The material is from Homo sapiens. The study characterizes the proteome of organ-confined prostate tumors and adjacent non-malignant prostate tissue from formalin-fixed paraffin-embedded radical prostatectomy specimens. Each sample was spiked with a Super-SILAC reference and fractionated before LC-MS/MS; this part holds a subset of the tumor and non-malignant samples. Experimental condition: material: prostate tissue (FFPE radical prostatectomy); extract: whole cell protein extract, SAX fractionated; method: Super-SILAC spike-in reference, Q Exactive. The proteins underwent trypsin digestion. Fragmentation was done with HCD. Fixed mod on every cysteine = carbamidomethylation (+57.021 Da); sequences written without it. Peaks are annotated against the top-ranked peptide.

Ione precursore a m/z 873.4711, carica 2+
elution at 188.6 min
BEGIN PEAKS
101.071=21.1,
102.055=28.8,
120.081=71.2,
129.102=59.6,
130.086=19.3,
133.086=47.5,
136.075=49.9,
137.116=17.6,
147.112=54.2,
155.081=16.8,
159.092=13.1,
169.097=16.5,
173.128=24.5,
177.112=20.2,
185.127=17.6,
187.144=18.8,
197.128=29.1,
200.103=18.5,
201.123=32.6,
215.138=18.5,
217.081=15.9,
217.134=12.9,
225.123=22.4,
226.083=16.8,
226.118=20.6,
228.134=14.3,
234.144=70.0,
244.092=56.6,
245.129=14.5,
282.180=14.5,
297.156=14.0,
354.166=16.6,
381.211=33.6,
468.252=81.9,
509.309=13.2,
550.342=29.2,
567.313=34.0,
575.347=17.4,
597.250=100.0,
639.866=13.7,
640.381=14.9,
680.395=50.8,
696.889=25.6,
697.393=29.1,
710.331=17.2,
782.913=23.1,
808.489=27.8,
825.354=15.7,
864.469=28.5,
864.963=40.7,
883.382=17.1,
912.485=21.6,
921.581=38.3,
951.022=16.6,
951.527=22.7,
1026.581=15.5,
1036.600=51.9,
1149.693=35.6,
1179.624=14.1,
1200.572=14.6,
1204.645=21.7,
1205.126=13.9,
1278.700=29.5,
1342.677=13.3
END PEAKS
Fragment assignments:
597.250,b5
120.081,imm F
234.144,y2
129.102,y1-18
244.092,int(EN)
147.112,y1
1036.600,y9
680.395,y6
864.963,precursor-17^2+
921.581,y8
1149.693,y10
567.313,y5
381.211,y3
1278.700,b11
697.393,y12^2+ isotope
197.128,a2
102.055,imm E
864.469,precursor-18^2+
808.489,y7
696.889,y12^2+
225.123,b2
101.071,imm Q
130.086,y1-17
575.347,y10^2+
710.331,b6
226.083,int(EN-18)
354.166,b3
825.354,b7
1179.624,b10
639.866,y11^2+
Best candidate: [Gln->pyro-Glu]-QLENELDLKLVSFSK
Confidence: firm, 99%
Other candidates: n/a
Mods: cyclisation to pyroglutamate on the N-terminus | Elemental formula: C79H128N18O26 | Monoisotopic mass: 1744.9247 Da | Cleavages seen: 13 of 14 | From protein: Golgi SNAP receptor complex member 1 (GOSR1, O95249) | Protein positions: 18-32 | Taxon: Homo sapiens